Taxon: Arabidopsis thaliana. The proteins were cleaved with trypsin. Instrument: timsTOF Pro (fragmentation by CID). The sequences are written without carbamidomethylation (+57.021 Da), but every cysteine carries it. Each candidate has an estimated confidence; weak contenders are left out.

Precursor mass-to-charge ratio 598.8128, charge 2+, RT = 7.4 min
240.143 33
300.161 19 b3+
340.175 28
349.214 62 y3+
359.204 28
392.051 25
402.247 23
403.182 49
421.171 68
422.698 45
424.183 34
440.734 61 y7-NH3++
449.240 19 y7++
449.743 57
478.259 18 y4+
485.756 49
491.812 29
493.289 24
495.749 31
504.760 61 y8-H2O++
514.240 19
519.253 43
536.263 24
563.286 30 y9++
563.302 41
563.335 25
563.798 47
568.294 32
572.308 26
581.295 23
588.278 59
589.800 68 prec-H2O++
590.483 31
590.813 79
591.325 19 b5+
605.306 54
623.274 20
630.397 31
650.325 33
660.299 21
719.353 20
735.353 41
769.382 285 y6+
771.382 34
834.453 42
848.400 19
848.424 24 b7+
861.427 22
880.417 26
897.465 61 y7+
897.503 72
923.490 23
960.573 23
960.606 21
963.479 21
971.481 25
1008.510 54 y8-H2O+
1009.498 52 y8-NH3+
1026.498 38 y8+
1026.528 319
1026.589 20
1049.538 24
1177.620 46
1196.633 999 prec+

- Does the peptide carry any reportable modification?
  No, nothing to report.

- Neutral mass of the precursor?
  1195.611 Da, i.e. (m/z − 1.00728) × 2.

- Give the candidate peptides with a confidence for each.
    AVEKYQETTK, 99%

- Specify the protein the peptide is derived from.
  Vacuolar protein-sorting-associated protein 11 homolog (VPS11, Q9SJ40), residues 812 to 821 (not unique: other genes encoding it, 2).

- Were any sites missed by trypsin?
  1 (after K4).